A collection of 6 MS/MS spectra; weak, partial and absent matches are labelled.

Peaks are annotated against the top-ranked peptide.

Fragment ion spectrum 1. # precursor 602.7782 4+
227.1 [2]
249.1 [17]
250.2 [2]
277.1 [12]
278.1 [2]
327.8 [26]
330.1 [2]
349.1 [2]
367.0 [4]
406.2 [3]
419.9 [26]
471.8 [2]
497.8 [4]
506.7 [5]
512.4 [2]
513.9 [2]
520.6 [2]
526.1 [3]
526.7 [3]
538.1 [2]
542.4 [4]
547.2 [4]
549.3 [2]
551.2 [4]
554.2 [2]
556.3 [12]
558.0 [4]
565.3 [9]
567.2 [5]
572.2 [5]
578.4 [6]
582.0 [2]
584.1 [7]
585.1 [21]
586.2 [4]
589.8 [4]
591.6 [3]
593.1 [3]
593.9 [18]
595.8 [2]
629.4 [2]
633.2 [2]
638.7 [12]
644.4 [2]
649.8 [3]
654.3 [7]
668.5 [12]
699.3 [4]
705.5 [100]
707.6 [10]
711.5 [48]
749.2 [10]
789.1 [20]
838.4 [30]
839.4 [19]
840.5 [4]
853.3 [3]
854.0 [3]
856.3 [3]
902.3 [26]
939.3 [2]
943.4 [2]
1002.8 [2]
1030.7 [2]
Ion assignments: a2 = 249.1; b2 = 277.1; b3 = 406.2; y9++ = 585.1; y10++ = 649.8; y16+++ = 668.5; y17-H2O+++ = 705.5; y11++ = 707.6; y17+++ = 711.5; y18+++ or b12++ = 749.2; y12++ = 789.1; y13++ = 853.3; y14++ = 902.3
Putative peptide: YLEAEPEYDEEEHREQITK - 0.95
Formula: C104H154N26O40 | Source protein: Vitellogenin-6 (vit-6, P18948) | Residues: 1082-1100

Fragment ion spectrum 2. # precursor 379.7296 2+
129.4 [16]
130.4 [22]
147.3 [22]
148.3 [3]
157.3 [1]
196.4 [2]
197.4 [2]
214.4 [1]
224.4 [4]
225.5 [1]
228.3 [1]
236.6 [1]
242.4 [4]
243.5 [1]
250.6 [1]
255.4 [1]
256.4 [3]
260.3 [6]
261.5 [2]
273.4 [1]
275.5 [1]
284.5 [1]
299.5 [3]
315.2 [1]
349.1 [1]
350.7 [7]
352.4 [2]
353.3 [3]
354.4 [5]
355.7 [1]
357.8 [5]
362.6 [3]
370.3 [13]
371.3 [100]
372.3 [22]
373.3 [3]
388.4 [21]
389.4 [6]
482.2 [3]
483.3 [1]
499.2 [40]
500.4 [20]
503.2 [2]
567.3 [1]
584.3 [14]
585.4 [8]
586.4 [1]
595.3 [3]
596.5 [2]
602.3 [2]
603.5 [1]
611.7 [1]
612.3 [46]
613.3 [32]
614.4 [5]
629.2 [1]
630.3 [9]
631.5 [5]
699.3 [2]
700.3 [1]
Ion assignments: no ion series assigned
Putative peptide: unknown

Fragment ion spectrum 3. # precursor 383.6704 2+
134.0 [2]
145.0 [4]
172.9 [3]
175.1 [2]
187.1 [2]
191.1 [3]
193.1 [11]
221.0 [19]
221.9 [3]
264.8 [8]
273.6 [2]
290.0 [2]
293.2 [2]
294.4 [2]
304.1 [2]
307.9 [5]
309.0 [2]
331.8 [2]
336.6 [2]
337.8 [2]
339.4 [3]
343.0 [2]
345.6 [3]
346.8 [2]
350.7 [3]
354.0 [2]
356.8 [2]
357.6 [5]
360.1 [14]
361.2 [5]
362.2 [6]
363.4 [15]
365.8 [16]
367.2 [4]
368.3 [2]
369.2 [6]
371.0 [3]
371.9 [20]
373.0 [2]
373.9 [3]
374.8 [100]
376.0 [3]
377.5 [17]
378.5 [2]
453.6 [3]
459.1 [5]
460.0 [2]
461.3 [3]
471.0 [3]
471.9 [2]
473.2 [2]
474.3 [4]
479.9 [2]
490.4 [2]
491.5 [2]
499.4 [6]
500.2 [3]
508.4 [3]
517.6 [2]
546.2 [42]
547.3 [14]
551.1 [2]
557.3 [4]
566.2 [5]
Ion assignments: y1 = 175.1; a2 = 193.1; b2 = 221.0; y5-H2O++ = 264.8; b3-H2O = 290.0; b3 = 307.9; y3 = 360.1; y3 isotope = 361.2; parent-H2O++ = 374.8; y4 = 459.1; y4 isotope = 460.0; y5 = 546.2; y5 isotope = 547.3
Putative peptide: C(+45.99)ASVNAR - 0.55

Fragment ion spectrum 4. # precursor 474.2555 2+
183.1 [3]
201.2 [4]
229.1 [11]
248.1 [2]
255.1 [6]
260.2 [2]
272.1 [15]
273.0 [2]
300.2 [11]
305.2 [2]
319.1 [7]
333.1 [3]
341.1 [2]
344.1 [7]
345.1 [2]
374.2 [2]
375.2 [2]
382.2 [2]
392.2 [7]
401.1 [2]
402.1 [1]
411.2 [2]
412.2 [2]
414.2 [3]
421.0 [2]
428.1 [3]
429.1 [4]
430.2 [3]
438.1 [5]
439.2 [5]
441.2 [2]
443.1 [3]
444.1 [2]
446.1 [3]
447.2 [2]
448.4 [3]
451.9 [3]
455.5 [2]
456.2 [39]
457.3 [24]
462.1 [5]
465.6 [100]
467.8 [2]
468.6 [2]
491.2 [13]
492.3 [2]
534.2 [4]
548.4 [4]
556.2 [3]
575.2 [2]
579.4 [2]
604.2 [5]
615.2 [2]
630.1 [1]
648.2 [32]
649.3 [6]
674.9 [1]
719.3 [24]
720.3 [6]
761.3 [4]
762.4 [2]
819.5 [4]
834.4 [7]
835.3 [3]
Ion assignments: a2 = 201.2; b2 = 229.1; b3 = 344.1; y4 = 392.2; b4-H2O = 439.2; parent-H2O++ = 465.6; y5 = 491.2; y5 isotope = 492.3; b5 = 556.2; y6 = 604.2; y7 = 719.3; y7 isotope = 720.3; y8 = 834.4; y8 isotope = 835.3
Putative peptide: IDDIVSGTK - 0.95
Formula: C40H70N10O16 | Source protein: T-complex protein 1 subunit gamma (cct-3, Q9N4J8) | Residues: 522-530

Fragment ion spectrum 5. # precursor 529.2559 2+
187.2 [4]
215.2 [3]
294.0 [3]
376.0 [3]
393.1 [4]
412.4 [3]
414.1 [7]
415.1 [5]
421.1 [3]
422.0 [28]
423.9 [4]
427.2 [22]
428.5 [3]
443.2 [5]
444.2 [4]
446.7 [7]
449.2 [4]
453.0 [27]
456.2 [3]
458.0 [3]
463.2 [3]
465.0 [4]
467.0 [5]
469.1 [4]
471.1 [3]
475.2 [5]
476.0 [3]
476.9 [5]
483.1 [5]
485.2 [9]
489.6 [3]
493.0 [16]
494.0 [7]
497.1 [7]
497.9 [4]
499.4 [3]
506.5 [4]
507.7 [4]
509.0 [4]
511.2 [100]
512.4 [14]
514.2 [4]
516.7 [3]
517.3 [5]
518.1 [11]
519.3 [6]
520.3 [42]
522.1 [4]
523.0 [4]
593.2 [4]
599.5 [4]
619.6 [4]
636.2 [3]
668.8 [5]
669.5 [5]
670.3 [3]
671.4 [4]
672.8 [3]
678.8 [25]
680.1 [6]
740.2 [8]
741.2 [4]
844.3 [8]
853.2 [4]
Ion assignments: b2-H2O = 187.2; y2 = 294.0; y3 = 393.1; y7++ = 427.2; b5-H2O = 518.1; parent-H2O++ = 520.3; y6 = 740.2; y6 isotope = 741.2
Putative peptide: GFIM(+15.99)AEVM(+15.99)K - 0.80

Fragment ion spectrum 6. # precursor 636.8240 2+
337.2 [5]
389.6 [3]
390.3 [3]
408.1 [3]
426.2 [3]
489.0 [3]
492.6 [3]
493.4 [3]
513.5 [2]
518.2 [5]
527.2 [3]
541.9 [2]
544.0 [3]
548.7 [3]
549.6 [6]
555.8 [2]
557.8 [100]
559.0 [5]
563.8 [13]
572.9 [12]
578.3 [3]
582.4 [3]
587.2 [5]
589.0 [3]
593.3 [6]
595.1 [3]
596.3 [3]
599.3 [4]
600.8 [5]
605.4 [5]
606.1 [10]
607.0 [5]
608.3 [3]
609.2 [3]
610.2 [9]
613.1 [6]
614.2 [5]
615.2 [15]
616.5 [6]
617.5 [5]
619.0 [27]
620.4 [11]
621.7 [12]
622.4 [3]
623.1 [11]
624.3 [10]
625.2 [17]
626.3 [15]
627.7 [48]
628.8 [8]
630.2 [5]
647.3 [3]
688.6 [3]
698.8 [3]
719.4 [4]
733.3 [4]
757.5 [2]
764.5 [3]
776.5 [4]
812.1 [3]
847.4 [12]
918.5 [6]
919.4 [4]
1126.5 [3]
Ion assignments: b4-H2O = 337.2; y3 = 390.3; b5-H2O = 408.1; b5 = 426.2; y4 = 518.2; y10++ = 557.8; b11++ = 563.8; b7-H2O = 608.3; parent-H2O++ = 627.7; y5 = 647.3; y6 = 776.5; y7 = 847.4; y8 = 918.5; y8 isotope = 919.4; b11 = 1126.5
Putative peptide: SAPVAAEEKKDQ - 0.99
Formula: C53H89N15O21 | Source protein: Reticulon-like protein (ret-1, G5EDI2) | Residues: 3292-3303

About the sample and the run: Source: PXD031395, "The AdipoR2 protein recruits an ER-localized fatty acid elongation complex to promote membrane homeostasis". Species listed for the study: Caenorhabditis elegans and Homo sapiens. The digesting enzyme was trypsin. For these spectra the fragmentation method was CID. MS2 resolution: low (0.5 m/z tolerance).